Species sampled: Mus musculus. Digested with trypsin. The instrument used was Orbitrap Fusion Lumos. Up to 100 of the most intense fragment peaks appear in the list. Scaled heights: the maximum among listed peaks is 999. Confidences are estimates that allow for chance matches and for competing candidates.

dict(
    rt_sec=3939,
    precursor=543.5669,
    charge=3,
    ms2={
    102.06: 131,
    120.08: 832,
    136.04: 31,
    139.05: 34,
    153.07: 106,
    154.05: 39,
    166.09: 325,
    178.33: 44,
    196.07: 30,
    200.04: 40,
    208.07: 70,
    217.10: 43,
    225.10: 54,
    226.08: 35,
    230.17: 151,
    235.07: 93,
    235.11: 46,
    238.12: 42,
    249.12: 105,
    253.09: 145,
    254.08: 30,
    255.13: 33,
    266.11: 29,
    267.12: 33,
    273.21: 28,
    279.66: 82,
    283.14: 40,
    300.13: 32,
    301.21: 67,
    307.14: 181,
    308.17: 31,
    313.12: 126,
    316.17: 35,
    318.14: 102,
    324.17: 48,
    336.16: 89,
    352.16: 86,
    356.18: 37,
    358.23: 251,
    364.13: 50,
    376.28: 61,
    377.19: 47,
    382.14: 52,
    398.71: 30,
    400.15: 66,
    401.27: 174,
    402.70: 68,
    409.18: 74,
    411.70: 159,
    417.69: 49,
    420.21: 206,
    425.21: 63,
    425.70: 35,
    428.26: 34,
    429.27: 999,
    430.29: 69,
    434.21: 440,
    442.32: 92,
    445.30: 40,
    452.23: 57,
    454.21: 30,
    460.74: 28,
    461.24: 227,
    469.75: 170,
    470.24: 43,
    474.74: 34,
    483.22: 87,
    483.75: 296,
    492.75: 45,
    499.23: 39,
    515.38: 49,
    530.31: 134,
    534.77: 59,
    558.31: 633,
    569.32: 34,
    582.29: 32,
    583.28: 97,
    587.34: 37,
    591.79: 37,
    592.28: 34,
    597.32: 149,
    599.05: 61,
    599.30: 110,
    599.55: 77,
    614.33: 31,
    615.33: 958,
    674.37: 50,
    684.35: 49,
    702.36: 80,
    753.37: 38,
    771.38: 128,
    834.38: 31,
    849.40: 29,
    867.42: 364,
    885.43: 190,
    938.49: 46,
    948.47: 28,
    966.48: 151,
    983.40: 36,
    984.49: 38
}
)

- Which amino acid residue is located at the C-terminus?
  Phenylalanine [F].

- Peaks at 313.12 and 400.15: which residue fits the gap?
  The spacing comes out at 87.03. That corresponds to serine (S), residue mass 87.03.

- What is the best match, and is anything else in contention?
    [TMT6plex]-AGAEGSS[Phospho]NVFSM[Oxidation]F | highly likely, 95%

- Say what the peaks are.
  b3+	429.27
b5+	615.33
immonium F	120.08
b4+	558.31
y1+	166.09
b2+	358.23
b8-H3PO4+	885.43
a3+	401.27
intact tag	230.17
b5-H2O+	597.32
a4+	530.31
immonium E	102.06
b7-H3PO4+	771.38
y2+	313.12
y2-CH4SO+	249.12
SM[Oxidation] internal	235.07
y3-CH4SO+	336.16
y4-CH4SO+	483.22
b6+	702.36
b1+	301.21
y3+	400.15
y3-H2O+	382.14
a6+	674.37
b6-H2O+	684.35
FS internal	235.11
FS-H2O internal	217.10
b9-H3PO4+	984.49
a5+	587.34
b8+	983.40
y5-CH4SO+	582.29
a1+	273.21

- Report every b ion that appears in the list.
  b1, b2, b3, b4, b5, b6 and b8.

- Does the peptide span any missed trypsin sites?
  No missed sites.

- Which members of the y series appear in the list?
  y1, y2 and y3.